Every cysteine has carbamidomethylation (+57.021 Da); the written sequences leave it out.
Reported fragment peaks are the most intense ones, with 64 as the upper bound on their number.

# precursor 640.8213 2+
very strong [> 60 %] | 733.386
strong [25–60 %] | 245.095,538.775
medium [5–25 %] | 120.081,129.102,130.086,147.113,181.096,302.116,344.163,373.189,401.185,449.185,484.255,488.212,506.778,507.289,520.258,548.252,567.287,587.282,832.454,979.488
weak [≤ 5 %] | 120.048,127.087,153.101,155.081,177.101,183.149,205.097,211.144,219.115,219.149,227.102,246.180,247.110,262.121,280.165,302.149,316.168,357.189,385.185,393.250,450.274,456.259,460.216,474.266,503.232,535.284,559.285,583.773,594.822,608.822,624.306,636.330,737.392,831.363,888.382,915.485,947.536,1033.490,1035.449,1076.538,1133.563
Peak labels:
y1 147.113
y2 246.180
y3 393.250
y4 450.274
y5 507.289
y6 636.330
y7 733.386
y8 832.454
y9 979.488
y10 1076.538
y10²⁺ 538.775
y11 1133.563
y11²⁺ 567.287
b2 205.097
b3 302.149
b4 449.185
b5 548.252
b8 831.363
b9 888.382
b10 1035.449
y1-H2O 129.102
y1-NH3 130.086
y9-CH4SO 915.485
y10-CH4SO²⁺ 506.778
y11-CH4SO²⁺ 535.284
b4-CH4SO 385.185
b5-CH4SO 484.255
a2 177.101
a5 520.258
prec-CH4SO²⁺ 608.822
internal GP-CO 127.087
internal GP 155.081
internal M(ox)V-CO 219.115
internal PE 227.102
internal PM(ox) 245.095
internal M(ox)V 247.110
internal GGF 262.121
internal GPM(ox) 302.116
internal PM(ox)V 344.163
internal GPM(ox)V 401.185
internal PEGGF 488.212
internal PEGGFV 587.282
imm F 120.081
Candidate: FGPM(ox)VPEGGFVK
Confidence in the match: firm
Alternative assignments: none
Modifications: oxidation on M4; Chemical formula: C60H89N13O16S; Monoisotopic mass: 1279.6271 Da; Matched intensity: 87%; Bond coverage: 11 of 11; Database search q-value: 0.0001

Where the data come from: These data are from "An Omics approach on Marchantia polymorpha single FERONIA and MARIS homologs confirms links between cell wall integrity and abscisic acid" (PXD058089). Organism: Marchantia polymorpha. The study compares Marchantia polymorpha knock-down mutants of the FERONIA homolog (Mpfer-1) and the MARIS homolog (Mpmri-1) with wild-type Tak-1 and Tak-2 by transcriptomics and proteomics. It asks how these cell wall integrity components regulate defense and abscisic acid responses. Conditions of this sample: run type: fraction series; material: thallus with rhizoids; pooled conditions: Tak-1, Tak-2, Mpfer-1, Mpmri-1; extract: strong cation exchange fractionation; fraction: SCX fraction 7. Cleavage enzyme: trypsin. How were the spectra acquired? On Q Exactive Plus, using HCD.